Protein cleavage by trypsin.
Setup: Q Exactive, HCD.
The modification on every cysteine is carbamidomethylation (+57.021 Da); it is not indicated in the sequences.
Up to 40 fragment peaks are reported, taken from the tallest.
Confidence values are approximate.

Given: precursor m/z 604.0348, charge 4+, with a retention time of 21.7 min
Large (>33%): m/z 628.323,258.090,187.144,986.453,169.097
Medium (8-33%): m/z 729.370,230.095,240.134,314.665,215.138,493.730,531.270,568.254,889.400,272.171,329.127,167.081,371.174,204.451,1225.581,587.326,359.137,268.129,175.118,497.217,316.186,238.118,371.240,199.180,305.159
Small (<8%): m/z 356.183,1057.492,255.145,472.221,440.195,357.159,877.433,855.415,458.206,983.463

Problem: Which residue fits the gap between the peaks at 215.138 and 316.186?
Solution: Delta = 101.048; match: threonine (T) (residue mass 101.048).

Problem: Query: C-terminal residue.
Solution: Arginine (R)

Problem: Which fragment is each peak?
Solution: 169.10 -> AP internal | 175.12 -> y1 | 187.14 -> a2 | 215.14 -> b2 | 230.10 -> PC-CO internal | 240.13 -> APA internal | 255.15 -> y2-NH3 | 258.09 -> PC internal | 272.17 -> y2 | 314.67 -> y5^2+ | 316.19 -> b3 | 329.13 -> PCA internal | 356.18 -> y6-H2O^2+ | 357.16 -> PCV internal | 359.14 -> TPC internal | 371.17 -> PCI internal | 371.24 -> y3 | 458.21 -> PCIS internal | 472.22 -> ITPC internal | 493.73 -> y8^2+ | 497.22 -> PCAPA internal | 531.27 -> y4 | 568.25 -> PCAPAA internal | 628.32 -> y5 | 729.37 -> y6 | 889.40 -> y7 | 986.45 -> y8 | 1057.49 -> y9 | 1225.58 -> y11

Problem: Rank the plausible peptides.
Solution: TITPCISSPCAPAAPCTPCVPR
Assignment confidence: very strong, 99%